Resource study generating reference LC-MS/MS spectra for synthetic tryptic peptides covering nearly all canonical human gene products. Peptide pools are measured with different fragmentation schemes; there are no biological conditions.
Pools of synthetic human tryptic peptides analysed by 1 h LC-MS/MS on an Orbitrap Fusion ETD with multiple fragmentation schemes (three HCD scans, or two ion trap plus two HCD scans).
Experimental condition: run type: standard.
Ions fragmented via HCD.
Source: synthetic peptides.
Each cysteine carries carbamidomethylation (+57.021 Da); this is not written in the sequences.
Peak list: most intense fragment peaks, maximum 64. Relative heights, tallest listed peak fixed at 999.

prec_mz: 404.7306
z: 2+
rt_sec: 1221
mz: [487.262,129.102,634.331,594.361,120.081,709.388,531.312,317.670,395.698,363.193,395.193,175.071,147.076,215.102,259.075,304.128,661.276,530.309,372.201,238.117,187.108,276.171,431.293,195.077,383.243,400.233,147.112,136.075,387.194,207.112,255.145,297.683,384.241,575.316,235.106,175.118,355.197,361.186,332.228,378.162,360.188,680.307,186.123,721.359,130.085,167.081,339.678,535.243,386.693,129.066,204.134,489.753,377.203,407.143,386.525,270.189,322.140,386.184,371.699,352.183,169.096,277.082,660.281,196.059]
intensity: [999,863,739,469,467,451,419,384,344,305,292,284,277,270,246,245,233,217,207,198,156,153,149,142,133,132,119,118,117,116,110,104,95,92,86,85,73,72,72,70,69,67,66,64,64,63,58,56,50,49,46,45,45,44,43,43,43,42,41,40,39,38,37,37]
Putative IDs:
1. VDYVKGK (prob. 99%)
Chemical formula: C37H61N9O11
Calculated mass: 807.4491 Da
Precursor error: -3.0 ppm
Observed mass: 807.447 Da
Fragment ions: 129.10 -> y1-H2O, 130.09 -> y1-NH3, 136.08 -> Imm-Y, 147.11 -> y1, 186.12 -> y2-H2O, 187.11 -> a2, 204.13 -> y2, 215.10 -> b2, 297.68 -> y5 2+, 332.23 -> y3, 355.20 -> y6 2+, 378.16 -> b3, 431.29 -> y4, 594.36 -> y5, 709.39 -> y6